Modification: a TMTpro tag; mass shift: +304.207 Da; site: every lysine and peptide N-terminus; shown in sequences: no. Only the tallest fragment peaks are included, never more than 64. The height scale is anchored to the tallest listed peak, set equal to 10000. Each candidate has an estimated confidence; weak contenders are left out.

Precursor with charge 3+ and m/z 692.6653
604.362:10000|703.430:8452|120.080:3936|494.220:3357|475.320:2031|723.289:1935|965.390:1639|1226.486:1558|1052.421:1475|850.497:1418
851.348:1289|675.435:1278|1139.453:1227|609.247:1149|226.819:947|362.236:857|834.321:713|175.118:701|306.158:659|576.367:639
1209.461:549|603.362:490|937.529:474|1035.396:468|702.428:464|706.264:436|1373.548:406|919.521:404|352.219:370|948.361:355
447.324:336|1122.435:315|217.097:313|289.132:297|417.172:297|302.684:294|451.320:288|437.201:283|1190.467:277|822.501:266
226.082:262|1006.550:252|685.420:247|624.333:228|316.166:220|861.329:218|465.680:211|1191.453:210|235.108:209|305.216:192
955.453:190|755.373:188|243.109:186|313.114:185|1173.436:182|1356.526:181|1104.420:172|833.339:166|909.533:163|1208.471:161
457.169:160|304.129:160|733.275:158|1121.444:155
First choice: GIEVFSSSNQNDGMMR
ID confidence: confident
Other candidates: none in contention
Modified residues: only the fixed ones
Formula: C79[13C]7H139N23[15N]2O30S2
Calculated monoisotopic mass: 2074.9737 Da
Explained intensity: 90%
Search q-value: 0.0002
Organism: Bdellovibrio bacteriovorus
Observed mass: 2074.974 Da
Residues whose order the peaks leave open: none
Assignments:
604.362:10000 <b3>|703.430:8452 <b4>|120.080:3936 <imm(F)>|494.220:3357 <y4>|475.320:2031 <b2>|723.289:1935 <y6>|965.390:1639 <y8>|1226.486:1558 <y11>|1052.421:1475 <y9>|850.497:1418 <b5>
851.348:1289 <y7>|675.435:1278 <a4>|1139.453:1227 <y10>|609.247:1149 <y5>|226.819:947 <none>|362.236:857 <b1>|834.321:713 <y7-NH3>|175.118:701 <y1>|306.158:659 <y2>|576.367:639 <a3>
1209.461:549 <y11-NH3>|603.362:490 <none>|937.529:474 <b6>|1035.396:468 <y9-NH3>|702.428:464 <none>|706.264:436 <y6-NH3>|1373.548:406 <y12>|919.521:404 <b6-H2O>|352.219:370 <none>|948.361:355 <y8-NH3>
447.324:336 <a2>|1122.435:315 <y10-NH3>|217.097:313 <internal FS-H2O>|289.132:297 <y2-NH3>|417.172:297 <y7-H2O 2+>|302.684:294 <none>|451.320:288 <none>|437.201:283 <y3>|1190.467:277 <none>|822.501:266 <a5>
226.082:262 <none>|1006.550:252 <b7-H2O>|685.420:247 <b4-H2O>|624.333:228 <none>|316.166:220 <none>|861.329:218 <none>|465.680:211 <none>|1191.453:210 <none>|235.108:209 <internal FS>|305.216:192 <whole tag>
955.453:190 <none>|755.373:188 <none>|243.109:186 <internal NQ>|313.114:185 <none>|1173.436:182 <none>|1356.526:181 <y12-NH3>|1104.420:172 <none>|833.339:166 <y7-H2O>|909.533:163 <a6>|1208.471:161 <y11-H2O>
457.169:160 <none>|304.129:160 <none>|733.275:158 <none>|1121.444:155 <y10-H2O>

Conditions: The origin of the sample is Bdellovibrio bacteriovorus HD100. Sample conditions: strain: HD100 and K-12 MG1655; material: cell pellet; genotype: wild type; medium: Ca/HEPES buffer. The protein sample was treated with trypsin for digestion. Instrument = Orbitrap Fusion Lumos.